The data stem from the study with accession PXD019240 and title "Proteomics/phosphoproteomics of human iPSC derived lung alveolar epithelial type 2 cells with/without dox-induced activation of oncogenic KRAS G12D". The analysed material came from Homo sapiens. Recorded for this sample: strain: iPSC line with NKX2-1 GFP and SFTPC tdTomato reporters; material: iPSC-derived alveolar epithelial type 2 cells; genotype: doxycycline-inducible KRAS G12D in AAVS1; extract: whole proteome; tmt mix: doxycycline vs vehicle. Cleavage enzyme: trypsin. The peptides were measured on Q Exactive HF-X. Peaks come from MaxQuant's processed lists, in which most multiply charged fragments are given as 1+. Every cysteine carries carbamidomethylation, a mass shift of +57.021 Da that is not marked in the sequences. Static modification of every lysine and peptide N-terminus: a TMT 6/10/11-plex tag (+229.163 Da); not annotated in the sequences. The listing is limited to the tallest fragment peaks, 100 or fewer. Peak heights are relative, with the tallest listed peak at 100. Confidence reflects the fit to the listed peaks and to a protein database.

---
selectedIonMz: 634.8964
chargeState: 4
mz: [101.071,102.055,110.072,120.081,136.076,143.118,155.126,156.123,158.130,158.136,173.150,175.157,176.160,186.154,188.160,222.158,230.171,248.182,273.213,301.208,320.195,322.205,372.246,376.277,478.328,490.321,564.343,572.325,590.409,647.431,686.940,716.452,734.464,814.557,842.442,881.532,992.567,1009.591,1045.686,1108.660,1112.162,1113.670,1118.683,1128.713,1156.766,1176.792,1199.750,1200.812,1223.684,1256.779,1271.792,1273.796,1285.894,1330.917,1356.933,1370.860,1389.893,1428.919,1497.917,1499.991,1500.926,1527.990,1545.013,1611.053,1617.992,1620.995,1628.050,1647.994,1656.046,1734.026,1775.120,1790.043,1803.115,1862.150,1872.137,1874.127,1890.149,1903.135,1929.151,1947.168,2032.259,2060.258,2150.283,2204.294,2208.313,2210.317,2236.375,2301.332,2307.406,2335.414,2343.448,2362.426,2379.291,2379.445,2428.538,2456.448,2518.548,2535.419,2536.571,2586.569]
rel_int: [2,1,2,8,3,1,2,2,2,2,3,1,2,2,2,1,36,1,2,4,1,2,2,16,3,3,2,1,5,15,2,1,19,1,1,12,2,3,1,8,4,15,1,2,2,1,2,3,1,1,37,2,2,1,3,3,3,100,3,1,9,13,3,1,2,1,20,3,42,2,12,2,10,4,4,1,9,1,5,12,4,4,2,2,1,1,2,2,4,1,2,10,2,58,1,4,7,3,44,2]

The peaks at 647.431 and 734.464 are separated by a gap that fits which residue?
The gap equals 87.033 and corresponds to serine (S), which has a residue mass of 87.032.

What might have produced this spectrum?
AAGKGKLDVQFSGLTK
P(correct): 0.99

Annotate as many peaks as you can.
imm Q at 101.07, imm F at 120.08, intact tag at 230.17, a(1) at 273.21, b(1) at 301.21, b(2) at 372.25, y(1) at 376.28, y(3) at 590.41, y(4) at 647.43, y(5)-H2O at 716.45, y(5) at 734.46, y(6) at 881.53, y(7)-NH3 at 992.57, y(7) at 1009.59, y(8) at 1108.66, y(15)²⁺ at 1118.68, b(6) at 1200.81, y(9) at 1223.68, b(8) at 1428.92, a(9) at 1499.99, b(9) at 1527.99, a(10) at 1628.05, b(10) at 1656.05, y(12)-NH3 at 1734.03, a(11) at 1775.12, b(11) at 1803.12, a(12) at 1862.15, b(12)-H2O at 1872.14, b(12) at 1890.15, b(13)-H2O at 1929.15, b(13) at 1947.17, a(14) at 2032.26, b(14) at 2060.26, y(15) at 2236.38, precursor at 2536.57